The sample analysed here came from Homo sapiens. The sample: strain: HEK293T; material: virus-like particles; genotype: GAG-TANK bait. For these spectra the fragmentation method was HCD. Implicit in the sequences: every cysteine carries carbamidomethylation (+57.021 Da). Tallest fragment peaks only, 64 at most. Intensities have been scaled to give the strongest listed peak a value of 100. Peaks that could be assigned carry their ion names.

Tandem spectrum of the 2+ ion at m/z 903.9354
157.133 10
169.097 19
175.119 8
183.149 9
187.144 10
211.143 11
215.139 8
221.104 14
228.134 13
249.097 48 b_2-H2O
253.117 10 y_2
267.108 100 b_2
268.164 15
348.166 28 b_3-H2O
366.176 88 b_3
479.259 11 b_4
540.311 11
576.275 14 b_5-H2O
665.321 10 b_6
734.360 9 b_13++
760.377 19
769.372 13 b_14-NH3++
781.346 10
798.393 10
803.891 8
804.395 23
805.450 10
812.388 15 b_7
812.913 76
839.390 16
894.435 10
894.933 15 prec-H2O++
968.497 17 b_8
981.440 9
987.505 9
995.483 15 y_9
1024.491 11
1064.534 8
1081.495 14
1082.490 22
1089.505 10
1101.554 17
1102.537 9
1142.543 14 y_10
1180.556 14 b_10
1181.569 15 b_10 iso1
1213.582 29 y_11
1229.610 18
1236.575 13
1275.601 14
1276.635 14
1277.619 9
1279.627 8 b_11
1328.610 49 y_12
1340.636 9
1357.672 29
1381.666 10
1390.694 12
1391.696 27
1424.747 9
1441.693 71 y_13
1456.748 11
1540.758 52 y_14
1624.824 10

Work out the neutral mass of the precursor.
It comes to 1805.856 Da, via (m/z − 1.00728) × 2.

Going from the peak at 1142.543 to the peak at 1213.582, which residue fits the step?
A difference of 71.039 is observed; it matches alanine (A), residue mass 71.037.

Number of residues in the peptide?
Its length is 16 residues.

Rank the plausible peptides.
EHVIDAFRPDVTSSSF
How sure: 99%

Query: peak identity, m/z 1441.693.
mz=1441.693; ion=y_13; description=the last 13 residues (IDAFRPDVTSSSF), charge 1+

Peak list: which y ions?
y2, y9, y10, y11, y12, y13 and y14.

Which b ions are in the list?
b2, b3, b4, b6, b7, b8, b10, b11 and b13.

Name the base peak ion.
The identity of the m/z 267.108 peak is b_2: the first 2 residues (EH), charge 1+.